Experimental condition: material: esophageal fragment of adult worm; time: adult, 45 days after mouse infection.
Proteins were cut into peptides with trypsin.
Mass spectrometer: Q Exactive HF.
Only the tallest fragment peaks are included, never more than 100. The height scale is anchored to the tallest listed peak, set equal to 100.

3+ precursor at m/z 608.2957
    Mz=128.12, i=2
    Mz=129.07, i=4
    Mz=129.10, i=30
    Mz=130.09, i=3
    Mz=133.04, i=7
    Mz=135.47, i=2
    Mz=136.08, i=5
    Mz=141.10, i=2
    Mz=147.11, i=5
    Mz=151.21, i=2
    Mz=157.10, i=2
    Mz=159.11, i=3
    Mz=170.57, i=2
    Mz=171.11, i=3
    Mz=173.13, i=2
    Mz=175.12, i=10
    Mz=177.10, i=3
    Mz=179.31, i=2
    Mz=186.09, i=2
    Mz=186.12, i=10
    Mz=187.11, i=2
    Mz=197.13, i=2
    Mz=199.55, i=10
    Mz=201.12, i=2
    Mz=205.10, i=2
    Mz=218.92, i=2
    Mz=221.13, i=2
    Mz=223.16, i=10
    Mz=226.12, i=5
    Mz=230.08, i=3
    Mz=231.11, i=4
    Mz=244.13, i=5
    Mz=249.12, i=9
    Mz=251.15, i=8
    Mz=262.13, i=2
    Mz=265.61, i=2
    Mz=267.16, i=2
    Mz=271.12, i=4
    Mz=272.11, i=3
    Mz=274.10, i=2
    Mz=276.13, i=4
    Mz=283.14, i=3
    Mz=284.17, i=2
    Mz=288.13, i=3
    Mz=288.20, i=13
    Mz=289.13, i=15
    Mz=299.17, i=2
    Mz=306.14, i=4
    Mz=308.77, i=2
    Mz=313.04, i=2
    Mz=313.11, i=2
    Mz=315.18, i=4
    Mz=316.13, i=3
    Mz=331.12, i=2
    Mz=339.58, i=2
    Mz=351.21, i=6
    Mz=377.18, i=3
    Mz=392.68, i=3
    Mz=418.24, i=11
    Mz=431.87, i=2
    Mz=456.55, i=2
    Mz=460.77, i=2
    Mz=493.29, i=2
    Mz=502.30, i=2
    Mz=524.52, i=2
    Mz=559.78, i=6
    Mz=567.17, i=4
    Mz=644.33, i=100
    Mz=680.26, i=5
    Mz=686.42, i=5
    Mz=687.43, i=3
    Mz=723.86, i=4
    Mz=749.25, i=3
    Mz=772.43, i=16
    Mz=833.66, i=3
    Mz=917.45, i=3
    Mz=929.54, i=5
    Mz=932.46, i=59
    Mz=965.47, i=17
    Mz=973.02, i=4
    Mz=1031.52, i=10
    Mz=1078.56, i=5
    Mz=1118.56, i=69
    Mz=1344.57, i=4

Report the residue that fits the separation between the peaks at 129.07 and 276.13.
Subtraction gives 147.06, which matches the residue mass of phenylalanine (F) (147.07).

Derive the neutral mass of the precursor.
The value is 1821.865 Da, the product of (m/z − 1.00728) and 3.

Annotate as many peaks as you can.
129.07 is b2; 129.10 is GV-CO internal; 133.04 is C(cam) immonium; 157.10 is GV internal; 159.11 is VS-CO internal; 175.12 is y1; 177.10 is GF-CO internal; 187.11 is VS internal; 205.10 is GF internal; 221.13 is FT-CO internal; 226.12 is GVS-H2O internal; 230.08 is GDG internal; 231.11 is FT-H2O internal; 244.13 is GVS internal; 249.12 is FT internal; 274.10 is TGD internal; 276.13 is b3; 288.13 is GFT-H2O internal; 289.13 is C(+57.02)K internal; 306.14 is GFT internal; 331.12 is TGDG internal; 377.18 is b4; 418.24 is y4; 559.78 is y10²⁺; 644.33 is y6; 723.86 is y14²⁺; 772.43 is y7; 932.46 is y8; 1031.52 is y9; 1118.56 is y10

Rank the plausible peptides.
#1 AGFTGDGVSVC(+57.02)KPESVGR - secure

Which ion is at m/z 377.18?
What appears at m/z 377.18 is b4, namely the first 4 residues (AGFT), charge 1+.

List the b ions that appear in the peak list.
b2, b3 and b4.